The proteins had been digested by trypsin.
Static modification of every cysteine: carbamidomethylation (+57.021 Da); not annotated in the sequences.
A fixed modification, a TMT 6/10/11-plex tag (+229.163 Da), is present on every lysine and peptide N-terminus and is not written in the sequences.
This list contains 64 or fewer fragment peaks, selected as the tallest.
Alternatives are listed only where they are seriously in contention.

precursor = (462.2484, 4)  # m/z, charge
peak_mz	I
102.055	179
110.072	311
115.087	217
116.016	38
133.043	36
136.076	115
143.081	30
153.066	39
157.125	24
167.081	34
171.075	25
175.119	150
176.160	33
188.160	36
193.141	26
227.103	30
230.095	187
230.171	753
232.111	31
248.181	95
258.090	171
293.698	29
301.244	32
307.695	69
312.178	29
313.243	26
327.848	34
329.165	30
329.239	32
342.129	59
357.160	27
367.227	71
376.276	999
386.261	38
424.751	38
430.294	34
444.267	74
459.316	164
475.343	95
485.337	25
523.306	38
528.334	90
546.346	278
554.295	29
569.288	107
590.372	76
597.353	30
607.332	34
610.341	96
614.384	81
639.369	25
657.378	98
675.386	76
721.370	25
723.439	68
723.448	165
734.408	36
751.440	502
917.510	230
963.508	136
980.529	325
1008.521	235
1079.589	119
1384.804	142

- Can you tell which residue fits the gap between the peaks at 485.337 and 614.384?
  Observed difference: 129.047. Matching residue: glutamate (E). Residue mass: 129.043.

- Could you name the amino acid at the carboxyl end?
  Lysine [K].

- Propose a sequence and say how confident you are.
  VREHPCVESM[Oxidation]K (near certain, 99%)

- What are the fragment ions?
  376.28 is y1 | 523.31 is y2 | 610.34 is y3 | 329.24 is b1 | 485.34 is b2 | 614.38 is b3 | 307.70 is b3++ | 751.44 is b4 | 424.75 is b5++ | 1008.52 is b6 | 554.30 is b7++ | 459.32 is y2-CH4SO | 546.35 is y3-CH4SO | 675.39 is y4-CH4SO | 721.37 is y4-H2O | 597.35 is b3-NH3 | 734.41 is b4-NH3 | 301.24 is a1 | 723.45 is a4 | 980.53 is a6 | 357.16 is internal-PCV | 102.06 is E immonium | 110.07 is H immonium | 133.04 is C(cam) immonium | 230.17 is cleaved tag

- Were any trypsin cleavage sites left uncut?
  Number missed: 1, directly after R2.

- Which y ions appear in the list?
  y1, y2 and y3.

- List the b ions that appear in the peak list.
  b1, b2, b3, b4, b5, b6 and b7.